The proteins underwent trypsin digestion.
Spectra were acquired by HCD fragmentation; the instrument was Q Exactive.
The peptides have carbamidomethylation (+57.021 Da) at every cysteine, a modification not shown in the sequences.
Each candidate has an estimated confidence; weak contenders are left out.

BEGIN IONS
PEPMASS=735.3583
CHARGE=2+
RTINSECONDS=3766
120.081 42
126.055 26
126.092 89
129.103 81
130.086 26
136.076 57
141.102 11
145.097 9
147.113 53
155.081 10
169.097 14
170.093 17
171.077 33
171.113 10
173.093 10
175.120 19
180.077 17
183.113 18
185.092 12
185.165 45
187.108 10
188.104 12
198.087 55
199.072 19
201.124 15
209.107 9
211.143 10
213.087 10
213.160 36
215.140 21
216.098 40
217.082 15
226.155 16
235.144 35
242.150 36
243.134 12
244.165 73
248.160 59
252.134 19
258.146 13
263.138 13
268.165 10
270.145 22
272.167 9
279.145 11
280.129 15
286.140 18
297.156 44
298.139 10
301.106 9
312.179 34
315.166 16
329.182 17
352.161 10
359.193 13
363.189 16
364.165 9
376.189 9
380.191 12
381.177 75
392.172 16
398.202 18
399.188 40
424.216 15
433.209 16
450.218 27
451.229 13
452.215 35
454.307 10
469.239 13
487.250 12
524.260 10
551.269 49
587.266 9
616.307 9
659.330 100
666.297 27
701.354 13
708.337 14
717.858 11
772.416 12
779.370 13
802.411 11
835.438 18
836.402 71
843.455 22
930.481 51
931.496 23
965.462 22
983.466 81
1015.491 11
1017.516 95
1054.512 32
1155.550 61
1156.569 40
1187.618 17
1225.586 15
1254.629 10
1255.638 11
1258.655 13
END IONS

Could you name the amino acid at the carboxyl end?
The residue is lysine (K).

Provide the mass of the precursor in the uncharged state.
1468.702 Da, where the mass equals 2 times (m/z − 1.00728).

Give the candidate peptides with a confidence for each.
QSVTAFGLDTSDTK (confidence 0.99)

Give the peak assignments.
{"120.081": "F immonium", "129.103": "y1-18", "130.086": "y1-17", "147.113": "y1", "188.104": "a2", "198.087": "b2-18", "199.072": "b2-17", "216.098": "b2", "248.160": "y2", "286.140": "internal GLD", "297.156": "b3-18", "298.139": "b3-17", "315.166": "b3", "359.193": "internal SVTA", "363.189": "y3", "398.202": "b4-18", "399.188": "b4-17", "433.209": "internal FGLD", "450.218": "y4", "469.239": "b5-18", "487.250": "b5", "551.269": "y5", "616.307": "b6-18", "666.297": "y6", "779.370": "y7", "836.402": "y8", "965.462": "y9-18", "983.466": "y9", "1054.512": "y10", "1155.550": "y11", "1254.629": "y12", "1255.638": "y12 13C"}

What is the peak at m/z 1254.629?
The ion y12 accounts for m/z 1254.629: the last 12 residues (VTAFGLDTSDTK), charge 1+.

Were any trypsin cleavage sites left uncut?
No.

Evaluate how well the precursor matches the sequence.
Against the calculated m/z of 735.3596, the error is -1.7 ppm.

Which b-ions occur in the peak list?
b2, b3 and b5.